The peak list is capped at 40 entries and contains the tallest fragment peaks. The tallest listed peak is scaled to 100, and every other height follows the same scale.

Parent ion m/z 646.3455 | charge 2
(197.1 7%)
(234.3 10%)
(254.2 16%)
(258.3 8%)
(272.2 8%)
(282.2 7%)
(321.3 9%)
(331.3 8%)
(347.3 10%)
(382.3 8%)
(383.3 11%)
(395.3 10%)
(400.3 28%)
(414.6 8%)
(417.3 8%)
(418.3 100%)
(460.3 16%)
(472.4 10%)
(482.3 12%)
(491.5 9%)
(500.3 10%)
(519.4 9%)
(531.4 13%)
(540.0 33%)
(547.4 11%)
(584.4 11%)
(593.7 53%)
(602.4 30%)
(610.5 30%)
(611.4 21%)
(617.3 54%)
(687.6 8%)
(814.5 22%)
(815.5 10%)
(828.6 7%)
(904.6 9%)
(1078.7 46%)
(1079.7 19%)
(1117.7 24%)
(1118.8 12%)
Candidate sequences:
- GRPPGHILSSDR: 90%
Modified residues: none
Precursor error: -2.2 ppm
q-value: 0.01
Precursor neutral mass: 1290.676 Da
Residues the ladder does not order: G1-R2, P4-H6, S9-D11
Marked peaks:
| m/z | ion |
|---|---|
| 491.5 | y9(2+) |
| 1078.7 | y10 |
| 540.0 | y10(2+) |
| 602.4 | b6 |
| 828.6 | b8 |
| 1117.7 | b11 |
| 272.2 | y2-H2O |
| 197.1 | b2-NH3 |
| 584.4 | b6-H2O |
| 1079.7 | y10 13C |
| 1118.8 | b11 13C |

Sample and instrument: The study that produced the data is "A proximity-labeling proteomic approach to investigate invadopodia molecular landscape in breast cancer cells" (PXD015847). Taxonomy: Homo sapiens. Recorded for this sample: strain: MDA-MB-231; material: cells; extract: avidin pulldown of biotinylated proteins. Proteolytic enzyme: trypsin. Acquisition instrument: LTQ Orbitrap Velos. MS2 resolution: low (0.5 m/z tolerance).